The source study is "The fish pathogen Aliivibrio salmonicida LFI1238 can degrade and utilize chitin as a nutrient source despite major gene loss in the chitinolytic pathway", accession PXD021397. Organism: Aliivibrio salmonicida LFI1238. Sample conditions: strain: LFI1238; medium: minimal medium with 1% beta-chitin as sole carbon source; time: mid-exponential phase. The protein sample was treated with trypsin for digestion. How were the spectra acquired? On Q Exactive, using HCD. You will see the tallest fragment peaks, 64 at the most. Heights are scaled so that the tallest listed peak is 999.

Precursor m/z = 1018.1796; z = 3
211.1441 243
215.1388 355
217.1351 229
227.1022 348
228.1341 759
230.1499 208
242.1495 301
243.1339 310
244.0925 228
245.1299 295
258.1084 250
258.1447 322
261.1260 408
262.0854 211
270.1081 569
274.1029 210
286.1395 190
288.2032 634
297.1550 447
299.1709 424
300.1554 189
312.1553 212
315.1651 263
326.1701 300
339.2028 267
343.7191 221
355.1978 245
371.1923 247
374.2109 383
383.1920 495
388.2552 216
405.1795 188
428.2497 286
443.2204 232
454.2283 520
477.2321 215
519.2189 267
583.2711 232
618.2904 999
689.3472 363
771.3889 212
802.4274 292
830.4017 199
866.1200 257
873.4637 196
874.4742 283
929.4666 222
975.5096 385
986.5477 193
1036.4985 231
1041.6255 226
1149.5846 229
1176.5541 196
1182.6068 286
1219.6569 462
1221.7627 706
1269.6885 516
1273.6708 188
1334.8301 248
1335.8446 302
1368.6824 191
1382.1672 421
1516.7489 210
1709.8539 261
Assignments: 443.2204 (y3), 1182.6068 (y10), 1709.8539 (y15), 1176.5541 (y21^2+), 228.1341 (b2), 299.1709 (b3), 1368.6824 (y25-H2O^2+)
Peptide candidates: {"(cam)-GIATSLTGDMPEIEVDAINEALQALHMR": 0.40, "something unlisted": 0.60}
Neutral mass: 3051.517 Da